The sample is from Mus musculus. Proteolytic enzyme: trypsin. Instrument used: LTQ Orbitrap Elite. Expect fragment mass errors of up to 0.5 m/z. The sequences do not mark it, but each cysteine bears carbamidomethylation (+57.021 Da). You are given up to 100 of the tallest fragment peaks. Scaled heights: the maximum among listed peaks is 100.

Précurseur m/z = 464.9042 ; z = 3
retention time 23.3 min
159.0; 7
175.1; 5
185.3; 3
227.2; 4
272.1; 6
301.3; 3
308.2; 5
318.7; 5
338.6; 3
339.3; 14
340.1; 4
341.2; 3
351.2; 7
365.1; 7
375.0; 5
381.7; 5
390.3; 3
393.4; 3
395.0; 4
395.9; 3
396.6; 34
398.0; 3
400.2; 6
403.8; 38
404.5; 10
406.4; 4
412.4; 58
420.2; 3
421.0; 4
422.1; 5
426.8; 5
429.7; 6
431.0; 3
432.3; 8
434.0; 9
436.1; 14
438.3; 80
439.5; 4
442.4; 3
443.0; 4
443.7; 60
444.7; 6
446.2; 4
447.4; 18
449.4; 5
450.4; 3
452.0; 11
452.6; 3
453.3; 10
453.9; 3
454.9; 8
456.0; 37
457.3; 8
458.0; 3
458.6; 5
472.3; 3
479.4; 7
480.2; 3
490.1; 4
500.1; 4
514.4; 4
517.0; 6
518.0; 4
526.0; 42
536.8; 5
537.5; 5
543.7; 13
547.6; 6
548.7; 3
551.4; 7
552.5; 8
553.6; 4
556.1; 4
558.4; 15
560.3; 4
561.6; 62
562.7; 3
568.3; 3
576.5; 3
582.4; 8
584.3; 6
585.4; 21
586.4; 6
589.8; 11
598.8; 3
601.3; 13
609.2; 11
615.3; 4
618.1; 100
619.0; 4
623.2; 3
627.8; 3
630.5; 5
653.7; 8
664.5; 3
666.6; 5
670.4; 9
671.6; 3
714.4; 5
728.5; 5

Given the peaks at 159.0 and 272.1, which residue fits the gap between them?
The peaks are 113.1 apart, matching leucine or isoleucine (L/I) with residue mass 113.1.

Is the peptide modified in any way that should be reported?
None to report.

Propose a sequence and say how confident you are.
SALAHALQSSRHD, 99%

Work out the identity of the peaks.
ion	m/z
b2	159.0
b3	272.1
b8++	396.6
y11+++	412.4
y12+++	436.1
y8++	457.3
y9++	526.0
y10++	561.6
y5	601.3
y11++	618.1
y12++	653.7

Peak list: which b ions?
b2, b3 and b8.

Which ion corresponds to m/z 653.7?
At m/z 653.7: y12++, corresponding to the last 12 residues (ALAHALQSSRHD), charge 2+.

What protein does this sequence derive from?
Myosin-1 (Myh1, Q5SX40), residues 1334 to 1346.

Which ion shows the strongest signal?
The ion at m/z 618.1 is y11++, corresponding to the last 11 residues (LAHALQSSRHD), charge 2+.